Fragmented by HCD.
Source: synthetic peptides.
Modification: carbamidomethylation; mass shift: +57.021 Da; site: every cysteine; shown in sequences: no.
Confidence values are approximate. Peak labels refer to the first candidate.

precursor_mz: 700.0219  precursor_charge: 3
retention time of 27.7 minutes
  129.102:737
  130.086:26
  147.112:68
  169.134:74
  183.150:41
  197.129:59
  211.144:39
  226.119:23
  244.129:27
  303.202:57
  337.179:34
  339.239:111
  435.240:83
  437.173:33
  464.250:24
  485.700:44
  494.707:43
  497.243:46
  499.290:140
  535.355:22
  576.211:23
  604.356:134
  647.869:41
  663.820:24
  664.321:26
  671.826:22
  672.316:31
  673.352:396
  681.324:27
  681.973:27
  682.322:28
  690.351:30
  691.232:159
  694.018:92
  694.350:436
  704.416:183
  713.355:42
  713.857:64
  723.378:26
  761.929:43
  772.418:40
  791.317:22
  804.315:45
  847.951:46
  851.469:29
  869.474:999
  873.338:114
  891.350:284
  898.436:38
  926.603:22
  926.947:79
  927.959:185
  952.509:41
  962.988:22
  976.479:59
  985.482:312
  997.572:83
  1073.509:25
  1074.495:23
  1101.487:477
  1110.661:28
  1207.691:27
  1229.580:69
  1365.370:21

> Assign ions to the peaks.
* 869.47 = y9
* 129.10 = y1-H2O
* 1101.49 = b10
* 694.35 = parent-NH3 3+
* 673.35 = y7
* 985.48 = y19 2+
* 891.35 = b8
* 927.96 = y18 2+
* 704.42 = y14 2+
* 691.23 = b6
* 499.29 = y10 2+
* 604.36 = y12 2+
* 873.34 = b8-H2O
* 339.24 = internal PIK
* 694.02 = parent-H2O 3+
* 435.24 = y9 2+
* 997.57 = y10
* 926.95 = b18 2+
* 169.13 = internal PV-CO
* 1229.58 = b11
* 147.11 = y1
* 713.86 = b13 2+ iso1
* 197.13 = internal PV
* 976.48 = b19 2+
* 303.20 = y3
* 847.95 = y17 2+
* 804.32 = b7
* 485.70 = b9-H2O 2+
* 494.71 = b9 2+
* 761.93 = y15 2+
* 713.36 = b13 2+
* 647.87 = y13 2+
* 183.15 = internal PI-CO
* 772.42 = y8
* 211.14 = internal PI
* 898.44 = b17 2+
* 337.18 = y7 2+
* 437.17 = b8-H2O 2+
* 851.47 = y9-H2O
* 1110.66 = y11
* 1207.69 = y12
* 244.13 = b2
* 130.09 = y1-NH3
* 664.32 = b12 2+ iso1
* 663.82 = b12 2+
* 576.21 = b5
* 226.12 = b2-H2O

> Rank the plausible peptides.
KDCGDDLSPIKPVPSGEGVK
Confidence in the match: high, 99%